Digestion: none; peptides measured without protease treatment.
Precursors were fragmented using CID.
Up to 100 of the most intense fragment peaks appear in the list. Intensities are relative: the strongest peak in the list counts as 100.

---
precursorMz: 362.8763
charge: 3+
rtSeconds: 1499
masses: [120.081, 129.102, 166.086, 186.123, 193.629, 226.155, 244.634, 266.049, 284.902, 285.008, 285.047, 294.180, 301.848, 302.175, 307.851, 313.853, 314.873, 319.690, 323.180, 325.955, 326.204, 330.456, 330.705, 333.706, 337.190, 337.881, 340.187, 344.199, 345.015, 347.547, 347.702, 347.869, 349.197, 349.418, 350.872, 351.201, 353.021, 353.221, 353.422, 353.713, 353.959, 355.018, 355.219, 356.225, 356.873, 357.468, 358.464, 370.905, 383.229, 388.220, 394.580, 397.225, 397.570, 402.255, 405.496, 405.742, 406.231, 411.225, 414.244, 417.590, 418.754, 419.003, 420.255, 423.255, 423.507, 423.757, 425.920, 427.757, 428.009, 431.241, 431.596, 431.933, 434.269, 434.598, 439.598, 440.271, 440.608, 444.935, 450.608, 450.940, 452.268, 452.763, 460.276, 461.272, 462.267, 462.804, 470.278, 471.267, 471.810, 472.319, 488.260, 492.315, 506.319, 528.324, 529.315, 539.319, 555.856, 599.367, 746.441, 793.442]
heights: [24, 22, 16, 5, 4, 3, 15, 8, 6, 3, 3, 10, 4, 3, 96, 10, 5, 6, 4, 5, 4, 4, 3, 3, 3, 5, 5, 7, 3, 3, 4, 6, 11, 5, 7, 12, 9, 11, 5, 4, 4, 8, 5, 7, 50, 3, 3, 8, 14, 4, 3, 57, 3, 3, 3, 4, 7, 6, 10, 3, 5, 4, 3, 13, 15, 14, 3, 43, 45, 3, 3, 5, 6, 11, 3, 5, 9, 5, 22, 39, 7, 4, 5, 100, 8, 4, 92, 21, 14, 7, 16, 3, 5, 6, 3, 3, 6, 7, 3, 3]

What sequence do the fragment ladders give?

The precursor's neutral mass is 1085.607 Da, given m/z 362.8763 and charge 3+.

For the y series, read from the C-terminus and start from water plus a proton (19.018):
y1 166.086: +147.068 = F
y2 294.180: +128.094 = K
y3 431.241: +137.061 = H
y4 488.260: +57.019 = G
Taking the last y ion from MH+ leaves 598.35 = an unread stretch

b ladder from the N-terminus, baseline proton = 1.007:
b? 414.244: +413.237 = an unread stretch
b? 471.267: +57.023 = G
b? 599.367: +128.100 = K
b? 793.442: +194.075 = a mass that would fit G + H
MH+ - H2O - last b ion: 275.16 = a mass that would fit F + K

The steps fix [413.237]GKGHKF, where a mass stands for residues that they leave open.

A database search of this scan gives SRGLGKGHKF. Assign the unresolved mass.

Gap 413.237 -> SRGL (413.239)
The peptide's calculated mass is 1085.609 Da.

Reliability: 99%
Ions assigned: [(166.086, "y1"), (294.180, "y2"), (431.241, "y3"), (488.260, "y4"), (244.634, "y4 2+"), (337.190, "y6 2+"), (414.244, "b4"), (471.267, "b5"), (599.367, "b6"), (793.442, "b8"), (397.225, "b8 2+"), (461.272, "b9 2+"), (319.690, "b7-H2O 2+"), (388.220, "b8-H2O 2+"), (452.268, "b9-H2O 2+"), (452.763, "b9-NH3 2+"), (356.873, "prec-H2O 3+"), (323.180, "KGH internal"), (120.081, "F immonium")]